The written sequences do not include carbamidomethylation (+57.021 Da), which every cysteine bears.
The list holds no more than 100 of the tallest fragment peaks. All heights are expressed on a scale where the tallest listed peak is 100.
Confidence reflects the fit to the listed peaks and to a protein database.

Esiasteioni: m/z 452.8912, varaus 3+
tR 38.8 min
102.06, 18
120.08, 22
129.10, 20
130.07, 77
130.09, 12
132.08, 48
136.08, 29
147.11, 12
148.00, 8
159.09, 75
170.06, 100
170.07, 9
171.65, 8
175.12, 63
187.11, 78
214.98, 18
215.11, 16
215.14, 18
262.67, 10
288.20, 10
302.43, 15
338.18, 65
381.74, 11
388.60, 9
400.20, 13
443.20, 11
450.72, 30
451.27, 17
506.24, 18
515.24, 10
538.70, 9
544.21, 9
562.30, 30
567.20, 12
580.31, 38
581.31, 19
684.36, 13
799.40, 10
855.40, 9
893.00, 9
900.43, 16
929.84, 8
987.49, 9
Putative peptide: DVLETDCHVLR - 99%
Calculated monoisotopic mass: 1355.6503 Da
Bond coverage: 8 of 10
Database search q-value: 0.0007
Taxon: Homo sapiens
Observed mass: 1355.652 Da
Annotated peaks: 102.06: imm. E, 175.12: y1, 187.11: a2, 215.11: b2, 262.67: y4++, 288.20: y2, 400.20: y6++, 450.72: y7++, 506.24: y8-H2O++, 515.24: y8++, 684.36: y5, 799.40: y6, 900.43: y7

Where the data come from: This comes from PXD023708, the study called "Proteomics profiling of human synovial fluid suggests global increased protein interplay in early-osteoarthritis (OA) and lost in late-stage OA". The biological source of the sample is Homo sapiens. Conditions of this sample: material: synovial fluid; clinical group: knee osteoarthritis. The digesting enzyme was trypsin. Fragmentation was carried out by HCD, with Q Exactive HF-X as the instrument.